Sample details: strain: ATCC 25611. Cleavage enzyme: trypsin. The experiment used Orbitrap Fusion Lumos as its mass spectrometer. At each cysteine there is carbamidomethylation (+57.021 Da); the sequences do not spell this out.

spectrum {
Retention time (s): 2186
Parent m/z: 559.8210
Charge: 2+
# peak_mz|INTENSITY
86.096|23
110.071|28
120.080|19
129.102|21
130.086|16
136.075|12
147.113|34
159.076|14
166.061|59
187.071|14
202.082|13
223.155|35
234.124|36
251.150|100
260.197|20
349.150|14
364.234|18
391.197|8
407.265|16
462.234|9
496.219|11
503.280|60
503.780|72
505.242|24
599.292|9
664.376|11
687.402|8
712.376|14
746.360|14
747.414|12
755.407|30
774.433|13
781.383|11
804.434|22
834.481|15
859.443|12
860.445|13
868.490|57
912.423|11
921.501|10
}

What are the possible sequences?
IHINYAFLK
ID confidence: 99%

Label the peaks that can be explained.
imm. L/I = 86.096 | imm. H = 110.071 | imm. F = 120.080 | y1-H2O+ = 129.102 | y1-NH3+ = 130.086 | imm. Y = 136.075 | y1+ = 147.113 | a2+ = 223.155 | b2+ = 251.150 | y2+ = 260.197 | NYA internal = 349.150 | b3+ = 364.234 | INY internal = 391.197 | y3+ = 407.265 | INYA internal = 462.234 | NYAF internal = 496.219 | y8++ = 503.280 | y8++ 13C = 503.780 | b6+ = 712.376 | y6+ = 755.407 | b7+ = 859.443 | b7+ 13C = 860.445 | y7+ = 868.490

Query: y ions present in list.
y1, y2, y3, y6, y7 and y8.

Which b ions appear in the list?
b2, b3, b6 and b7.